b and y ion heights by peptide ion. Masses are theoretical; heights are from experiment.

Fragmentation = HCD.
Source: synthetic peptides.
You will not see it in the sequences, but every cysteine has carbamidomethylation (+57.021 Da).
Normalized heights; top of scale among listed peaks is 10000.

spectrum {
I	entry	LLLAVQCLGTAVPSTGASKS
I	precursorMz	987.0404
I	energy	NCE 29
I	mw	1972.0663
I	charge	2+
mass	abundance	label
227.175	1771	b2
234.145	244	y2
321.177	471	y3
340.259	1561	b3
392.214	166	y4
411.297	1613	b4
449.235	627	y5
510.365	759	b5
550.283	500	y6
637.315	316	y7
638.424	423	b6
668.332	150	y14^2+
732.362	109	y15^2+
734.368	10000	y8
781.896	50	y16^2+
798.454	701	b7
833.436	1131	y9
873.956	54	y18^2+
904.473	764	y10
911.538	328	b8
930.498	100	y19^2+
968.560	218	b9
1005.521	536	y11
1062.543	2020	y12
1069.607	218	b10
1140.645	277	b11
1175.627	732	y13
1239.713	299	b12
1335.657	1058	y14
1463.716	988	y15
1562.784	471	y16
1633.821	212	y17
1746.906	58	y18
}

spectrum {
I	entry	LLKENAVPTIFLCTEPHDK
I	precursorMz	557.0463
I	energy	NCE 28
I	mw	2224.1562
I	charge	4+
mass	abundance	label
147.113	1057	y1
227.175	1231	b2
262.140	811	y2
335.200	1179	b6^2+
399.199	240	y3
486.575	2191	y12^3+
496.251	4612	y4
573.766	718	y9^2+
598.356	209	b5
625.294	788	y5
630.308	1074	y10^2+
669.393	10000	b6
670.403	3452	b12^2+
680.832	912	y11^2+
704.698	1019	y18^3+
726.342	1528	y6
729.358	9785	y12^2+
768.461	1573	b7
778.893	634	y13^2+
886.372	2893	y7
999.456	2072	y8
1146.525	2399	y9
1259.609	754	y10
}

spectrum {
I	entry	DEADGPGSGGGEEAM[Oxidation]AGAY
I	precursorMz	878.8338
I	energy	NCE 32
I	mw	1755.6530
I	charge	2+
mass	abundance	label
182.081	10000	y1
245.077	7793	b2
253.118	3645	y2
310.140	837	y3
316.114	3047	b3
381.177	1163	y4
431.141	1960	b4
488.162	1511	b5
528.212	1210	y5
585.215	558	b6
599.249	1447	y6
642.237	1028	b7
728.292	1346	y7
729.269	2571	b8
843.312	1282	b10
914.356	1097	y9
1029.376	1007	b12
1158.418	1039	b13
1229.455	1561	b14
}